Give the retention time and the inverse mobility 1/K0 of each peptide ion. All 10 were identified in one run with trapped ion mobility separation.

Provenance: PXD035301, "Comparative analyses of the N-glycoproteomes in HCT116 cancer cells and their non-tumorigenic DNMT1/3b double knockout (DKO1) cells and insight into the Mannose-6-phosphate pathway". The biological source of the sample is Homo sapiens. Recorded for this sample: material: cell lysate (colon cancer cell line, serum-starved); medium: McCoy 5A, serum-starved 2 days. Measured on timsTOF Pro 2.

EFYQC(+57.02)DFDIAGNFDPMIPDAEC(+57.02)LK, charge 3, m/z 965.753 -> 1/K0 1.056, RT 49.6 min
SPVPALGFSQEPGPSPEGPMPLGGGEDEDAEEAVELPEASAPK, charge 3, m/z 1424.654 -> 1/K0 1.201, RT 46.6 min
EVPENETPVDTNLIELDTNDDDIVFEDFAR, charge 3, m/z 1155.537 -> 1/K0 1.136, RT 50.2 min
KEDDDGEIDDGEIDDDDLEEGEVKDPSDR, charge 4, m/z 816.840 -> 1/K0 0.962, RT 26.3 min
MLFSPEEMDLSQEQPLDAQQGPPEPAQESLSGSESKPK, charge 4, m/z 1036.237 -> 1/K0 1.108, RT 40.3 min
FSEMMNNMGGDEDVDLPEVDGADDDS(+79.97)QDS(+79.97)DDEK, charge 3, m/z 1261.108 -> 1/K0 1.096, RT 45.9 min
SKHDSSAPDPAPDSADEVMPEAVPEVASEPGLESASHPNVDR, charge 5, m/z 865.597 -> 1/K0 1.030, RT 32.1 min
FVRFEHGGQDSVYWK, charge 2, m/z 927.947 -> 1/K0 1.108, RT 23.0 min
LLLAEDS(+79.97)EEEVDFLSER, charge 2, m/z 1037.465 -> 1/K0 1.194, RT 46.9 min
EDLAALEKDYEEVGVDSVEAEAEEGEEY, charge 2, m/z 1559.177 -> 1/K0 1.404, RT 48.5 min